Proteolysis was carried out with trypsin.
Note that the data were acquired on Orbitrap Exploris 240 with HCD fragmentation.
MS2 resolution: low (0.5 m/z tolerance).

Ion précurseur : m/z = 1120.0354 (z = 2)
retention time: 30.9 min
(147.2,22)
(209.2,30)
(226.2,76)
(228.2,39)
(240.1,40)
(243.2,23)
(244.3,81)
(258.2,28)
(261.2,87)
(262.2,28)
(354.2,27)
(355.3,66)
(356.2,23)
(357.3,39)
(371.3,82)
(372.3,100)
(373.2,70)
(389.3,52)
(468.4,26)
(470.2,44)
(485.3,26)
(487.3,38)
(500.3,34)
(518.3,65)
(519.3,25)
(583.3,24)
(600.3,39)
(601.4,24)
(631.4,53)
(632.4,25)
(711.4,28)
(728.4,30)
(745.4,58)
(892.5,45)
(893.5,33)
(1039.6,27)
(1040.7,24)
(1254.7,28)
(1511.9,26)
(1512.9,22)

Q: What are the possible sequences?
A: DKENLQEQSQFFNLEQNK
Assignment confidence: very high

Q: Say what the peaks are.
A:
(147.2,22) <y1>
(209.2,30) <?>
(226.2,76) <b2-18>
(228.2,39) <?>
(240.1,40) <?>
(243.2,23) <y2-18>
(244.3,81) <b2>
(258.2,28) <?>
(261.2,87) <y2>
(262.2,28) <?>
(354.2,27) <?>
(355.3,66) <b3-18>
(356.2,23) <?>
(357.3,39) <?>
(371.3,82) <y3-18>
(372.3,100) <y3-17>
(373.2,70) <?>
(389.3,52) <y3>
(468.4,26) <?>
(470.2,44) <b4-17>
(485.3,26) <?>
(487.3,38) <b4>
(500.3,34) <y4-18>
(518.3,65) <y4>
(519.3,25) <y4 iso1>
(583.3,24) <b5-17>
(600.3,39) <b5>
(601.4,24) <?>
(631.4,53) <y5>
(632.4,25) <y5 iso1>
(711.4,28) <b6-17>
(728.4,30) <b6>
(745.4,58) <y6>
(892.5,45) <y7>
(893.5,33) <y7 iso1>
(1039.6,27) <y8>
(1040.7,24) <?>
(1254.7,28) <y10>
(1511.9,26) <y12>
(1512.9,22) <y12 iso1>

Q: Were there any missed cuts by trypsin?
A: 1 in total, after K2.

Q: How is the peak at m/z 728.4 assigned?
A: The peak at m/z 728.4 is the ion b6, which here means the first 6 residues (DKENLQ), charge 1+.

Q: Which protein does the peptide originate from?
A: Bee antiviral protein-1 (bap-1, A0A222LPT2), residues 1239 to 1256; number of other genes with the same peptide: 1.

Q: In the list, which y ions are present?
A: y1, y2, y3, y4, y5, y6, y7, y8, y10 and y12.